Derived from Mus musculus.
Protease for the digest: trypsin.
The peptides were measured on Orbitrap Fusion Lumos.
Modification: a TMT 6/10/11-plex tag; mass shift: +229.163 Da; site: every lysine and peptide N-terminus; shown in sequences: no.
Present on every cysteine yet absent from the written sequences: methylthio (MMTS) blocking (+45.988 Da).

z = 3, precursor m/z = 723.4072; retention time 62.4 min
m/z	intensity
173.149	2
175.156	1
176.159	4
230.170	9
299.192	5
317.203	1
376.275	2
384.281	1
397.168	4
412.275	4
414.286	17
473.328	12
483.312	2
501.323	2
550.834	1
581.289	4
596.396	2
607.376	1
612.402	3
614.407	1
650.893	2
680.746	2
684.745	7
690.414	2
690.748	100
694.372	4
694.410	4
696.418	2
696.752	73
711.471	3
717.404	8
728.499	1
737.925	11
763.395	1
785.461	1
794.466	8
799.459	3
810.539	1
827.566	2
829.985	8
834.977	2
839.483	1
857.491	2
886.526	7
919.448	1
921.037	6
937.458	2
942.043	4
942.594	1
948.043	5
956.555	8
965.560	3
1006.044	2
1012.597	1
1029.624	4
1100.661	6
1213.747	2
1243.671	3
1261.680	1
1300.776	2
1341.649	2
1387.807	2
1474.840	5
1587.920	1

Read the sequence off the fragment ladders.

Charge 3+ and m/z 723.4072 put the neutral mass of the precursor at 2167.200 Da.

y ions: C-terminus first, starting mass water plus a proton (19.018):
y1 376.275: +357.257 = K(+229.16)
y2 473.328: +97.053 = P
y4 728.499: +255.171 = a gap that fits R + V (order open)
y5 827.566: +99.067 = V
y6 942.594: +115.028 = D
y7 1029.624: +87.030 = S
y8 1100.661: +71.037 = A
y9 1213.747: +113.086 = L/I
y10 1300.776: +87.029 = S
y11 1387.807: +87.031 = S
y12 1474.840: +87.033 = S
y13 1587.920: +113.080 = L/I
From the end of the y ladder to the whole peptide (MH+): 580.29 = a gap of unknown composition

b ions: N-terminus first, starting mass one proton (1.007):
b1 397.168: +396.161 = S(+79.97) with the terminal +229.16
b3 581.289: +184.121 = a gap that fits A + L/I (order open)
b4 694.372: +113.083 = L/I
b? 1341.649: +647.277 = a gap of unknown composition

Putting the steps together: S(ph)<184.121>LSSSLASDV<255.171>PK. This is not a full sequence. Mass does not tell L from I, so L stands for either.

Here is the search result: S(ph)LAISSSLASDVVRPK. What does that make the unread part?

184.121 Da is LA, whose residues add up to 184.121.
255.171 Da is VR, whose residues add up to 255.170.
The peptide's calculated mass is 2167.202 Da.

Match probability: 0.99
Explained peaks: y_1 at 376.275 | y_2 at 473.328 | y_4 at 728.499 | y_5 at 827.566 | y_5^2 at 414.286 | y_6 at 942.594 | y_7 at 1029.624 | y_8 at 1100.661 | y_8^2 at 550.834 | y_9 at 1213.747 | y_9^2 at 607.376 | y_10 at 1300.776 | y_10^2 at 650.893 | y_11 at 1387.807 | y_11^2 at 694.410 | y_12 at 1474.840 | y_12^2 at 737.925 | y_13 at 1587.920 | y_13^2 at 794.466 | y_14^2 at 829.985 | y_15^2 at 886.526 | b_1 at 397.168 | b_3 at 581.289 | b_4 at 694.372 | b_11 at 1341.649 | y_3-17 at 612.402 | y_4-17 at 711.471 | y_5-17 at 810.539 | y_7-17 at 1012.597 | y_13-18^2 at 785.461 | b_2-98 at 412.275 | b_3-98 at 483.312 | b_4-98 at 596.396 | b_5-18 at 763.395 | b_7-98 at 857.491 | b_7-18 at 937.458 | b_11-98 at 1243.671 | b_14-98^2 at 799.459 | parent-98^3 at 690.748 | parent-18^3 at 717.404 | intact tag at 230.170